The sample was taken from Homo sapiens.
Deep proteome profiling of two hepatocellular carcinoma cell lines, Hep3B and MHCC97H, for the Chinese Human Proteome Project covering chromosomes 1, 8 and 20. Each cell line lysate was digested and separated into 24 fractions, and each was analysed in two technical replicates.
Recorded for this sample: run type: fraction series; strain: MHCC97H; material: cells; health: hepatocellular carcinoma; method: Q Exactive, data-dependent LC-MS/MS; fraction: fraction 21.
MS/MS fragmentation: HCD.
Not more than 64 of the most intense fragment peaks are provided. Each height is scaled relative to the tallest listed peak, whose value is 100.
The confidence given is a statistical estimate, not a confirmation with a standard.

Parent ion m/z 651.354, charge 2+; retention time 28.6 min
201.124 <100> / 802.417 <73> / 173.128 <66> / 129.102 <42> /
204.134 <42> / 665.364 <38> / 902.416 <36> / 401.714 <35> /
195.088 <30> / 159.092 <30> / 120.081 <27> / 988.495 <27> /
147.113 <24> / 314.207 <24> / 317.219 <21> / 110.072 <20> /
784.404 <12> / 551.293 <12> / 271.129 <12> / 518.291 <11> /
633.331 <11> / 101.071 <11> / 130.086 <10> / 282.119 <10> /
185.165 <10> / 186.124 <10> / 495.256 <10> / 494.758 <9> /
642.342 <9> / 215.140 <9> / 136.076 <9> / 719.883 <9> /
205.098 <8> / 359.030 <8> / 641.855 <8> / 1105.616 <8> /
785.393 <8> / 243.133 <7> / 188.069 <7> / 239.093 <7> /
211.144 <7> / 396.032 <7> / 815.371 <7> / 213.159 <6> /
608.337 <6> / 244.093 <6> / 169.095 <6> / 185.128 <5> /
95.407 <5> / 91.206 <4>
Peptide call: SLLWHFSNLGK (99%)
Modified residues: none
Chemical formula: C62H92N16O15
Protein match: Asparagine synthetase domain-containing protein 1 (ASNSD1, Q9NWL6)
Taxon: Homo sapiens
Order taken from the database: S1-L2, S7-N8
Interpreted peaks: 147.113 -> y1, 204.134 -> y2, 317.219 -> y3, 518.291 -> y5, 665.364 -> y6, 802.417 -> y7, 401.714 -> y7(2+), 988.495 -> y8, 494.758 -> y8(2+), 551.293 -> y9(2+), 201.124 -> b2, 314.207 -> b3, 784.404 -> b6, 129.102 -> y1-H2O, 130.086 -> y1-NH3, 186.124 -> y2-H2O, 785.393 -> y7-NH3, 173.128 -> a2, 642.342 -> p-H2O(2+), 110.072 -> immonium H, 120.081 -> immonium F, 159.092 -> immonium W, 495.256 -> y8(2+) iso1